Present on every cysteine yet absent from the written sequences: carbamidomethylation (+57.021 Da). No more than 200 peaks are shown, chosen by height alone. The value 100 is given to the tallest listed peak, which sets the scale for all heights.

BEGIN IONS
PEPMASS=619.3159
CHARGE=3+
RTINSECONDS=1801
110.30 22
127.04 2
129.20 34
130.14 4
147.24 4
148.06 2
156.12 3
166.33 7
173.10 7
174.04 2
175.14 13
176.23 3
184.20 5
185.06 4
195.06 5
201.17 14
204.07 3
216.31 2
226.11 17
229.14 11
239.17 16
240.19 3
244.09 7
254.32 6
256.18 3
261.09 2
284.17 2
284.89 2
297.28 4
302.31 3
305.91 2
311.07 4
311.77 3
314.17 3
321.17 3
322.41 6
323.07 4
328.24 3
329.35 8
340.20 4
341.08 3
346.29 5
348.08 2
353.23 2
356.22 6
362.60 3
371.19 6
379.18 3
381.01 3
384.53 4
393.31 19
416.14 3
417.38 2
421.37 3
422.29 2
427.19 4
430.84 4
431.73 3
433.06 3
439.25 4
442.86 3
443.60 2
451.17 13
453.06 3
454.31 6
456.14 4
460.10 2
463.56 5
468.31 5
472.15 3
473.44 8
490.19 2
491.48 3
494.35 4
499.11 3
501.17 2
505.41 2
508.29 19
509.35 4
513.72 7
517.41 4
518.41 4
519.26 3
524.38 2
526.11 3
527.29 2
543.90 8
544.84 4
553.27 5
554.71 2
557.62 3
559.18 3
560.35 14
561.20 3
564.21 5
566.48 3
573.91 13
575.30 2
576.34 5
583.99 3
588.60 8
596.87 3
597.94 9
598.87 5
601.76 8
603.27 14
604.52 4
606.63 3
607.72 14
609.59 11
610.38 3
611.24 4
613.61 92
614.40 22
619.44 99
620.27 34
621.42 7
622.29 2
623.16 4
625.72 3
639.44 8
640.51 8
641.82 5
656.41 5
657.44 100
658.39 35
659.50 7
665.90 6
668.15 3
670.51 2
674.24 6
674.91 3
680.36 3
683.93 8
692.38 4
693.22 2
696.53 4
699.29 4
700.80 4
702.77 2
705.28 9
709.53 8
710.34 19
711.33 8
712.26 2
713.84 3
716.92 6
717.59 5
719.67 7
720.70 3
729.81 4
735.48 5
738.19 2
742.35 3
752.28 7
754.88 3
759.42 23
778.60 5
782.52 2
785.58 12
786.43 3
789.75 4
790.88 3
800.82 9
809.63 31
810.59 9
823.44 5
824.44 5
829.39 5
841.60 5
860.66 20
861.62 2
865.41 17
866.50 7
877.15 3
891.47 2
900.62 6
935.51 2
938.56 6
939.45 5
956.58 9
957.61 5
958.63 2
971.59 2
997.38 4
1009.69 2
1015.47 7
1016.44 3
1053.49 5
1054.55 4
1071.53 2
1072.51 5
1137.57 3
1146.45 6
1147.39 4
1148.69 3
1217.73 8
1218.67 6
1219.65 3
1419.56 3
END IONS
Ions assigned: 175.14 [y1 +R], 560.35 [y5], 657.44 [y6 +P], 329.35 [y6²⁺], 785.58 [y7 +K], 393.31 [y7²⁺], 900.62 [y8 +D], 451.17 [y8²⁺], 609.59 [y11²⁺ +AMD], 709.53 [y13²⁺ +SI], 809.63 [y15²⁺ +TV], 239.17 [b2 +HT], 340.20 [b3 +T], 439.25 [b4 +V], 710.34 [b7 +SIA], 956.58 [b9 +MD], 1071.53 [b10 +D], 508.29 [y9²⁺ or b5-H2O], 573.91 [y10²⁺ or y16³⁺], 613.61 [precursor-H2O³⁺], 561.20 [y5+i], 658.39 [y6+i], 711.33 [b7+i], 786.43 [y7+i], 957.61 [b9+i]
Match: HTTVSIAMDDKPSQAVR
Estimated confidence: 99%
Modifications: none
Chemical formula: C77H130N24O27S
Precursor mass error: +0.0 ppm
Matched intensity: 32%
Protein: Phosphate acyltransferase (plsX, A0AAX3WL12)
Position in protein: 64-80
Order taken from the database: H1-T2, S5-I6, M8-D9, S13-V16

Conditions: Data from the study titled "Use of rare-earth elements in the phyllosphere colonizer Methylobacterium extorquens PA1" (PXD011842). This sample is of Methylorubrum extorquens PA1 origin. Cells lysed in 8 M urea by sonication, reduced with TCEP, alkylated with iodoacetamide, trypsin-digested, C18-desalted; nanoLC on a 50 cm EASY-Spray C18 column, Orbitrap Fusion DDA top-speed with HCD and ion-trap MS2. Sample conditions: strain: PA1; material: bacterial cells. Digestion protease: trypsin. Run on Orbitrap Fusion, fragmented with HCD. Fragment m/z values are accurate only to about 0.5.